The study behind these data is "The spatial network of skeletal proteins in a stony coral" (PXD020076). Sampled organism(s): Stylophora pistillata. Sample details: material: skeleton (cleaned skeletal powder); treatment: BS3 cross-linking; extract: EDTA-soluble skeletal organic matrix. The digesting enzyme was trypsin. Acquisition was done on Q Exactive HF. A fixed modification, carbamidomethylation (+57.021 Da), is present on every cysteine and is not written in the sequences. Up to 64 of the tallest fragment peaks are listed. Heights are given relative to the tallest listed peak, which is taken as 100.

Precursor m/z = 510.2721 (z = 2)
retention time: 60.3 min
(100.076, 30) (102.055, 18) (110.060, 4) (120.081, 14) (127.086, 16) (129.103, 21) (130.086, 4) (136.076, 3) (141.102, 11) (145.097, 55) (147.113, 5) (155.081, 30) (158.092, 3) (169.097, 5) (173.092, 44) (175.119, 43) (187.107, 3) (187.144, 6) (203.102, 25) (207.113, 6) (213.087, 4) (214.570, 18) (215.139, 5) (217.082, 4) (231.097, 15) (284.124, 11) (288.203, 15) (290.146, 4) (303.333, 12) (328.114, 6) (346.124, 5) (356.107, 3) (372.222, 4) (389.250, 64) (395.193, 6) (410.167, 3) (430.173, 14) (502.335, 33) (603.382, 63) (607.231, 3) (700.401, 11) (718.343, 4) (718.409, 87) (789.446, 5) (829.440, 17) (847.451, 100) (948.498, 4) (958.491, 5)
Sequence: ATEDTITLR
Estimated confidence: 99%
Formula: C42H74N12O17
Calculated mass: 1018.5295 Da
Precursor error: +0.2 ppm
Explained intensity: 77%
Bonds covered: 8 of 8
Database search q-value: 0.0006
Neutral mass: 1018.530 Da
Peak annotations: y1 = 175.12 | y2 = 288.20 | y3 = 389.25 | y4 = 502.34 | y5 = 603.38 | y6 = 718.41 | y7 = 847.45 | y8 = 948.50 | b2 = 173.09 | y1-NH3 = 158.09 | y3-NH3 = 372.22 | y6-H2O = 700.40 | y7-H2O = 829.44 | b2-H2O = 155.08 | b3-H2O = 284.12 | a2 = 145.10 | TI-CO internal = 187.14 | TE-CO internal = 203.10 | TE-H2O internal = 213.09 | TI internal = 215.14 | DT internal = 217.08 | TE internal = 231.10 | TED-H2O internal = 328.11 | TED internal = 346.12 | immonium E = 102.06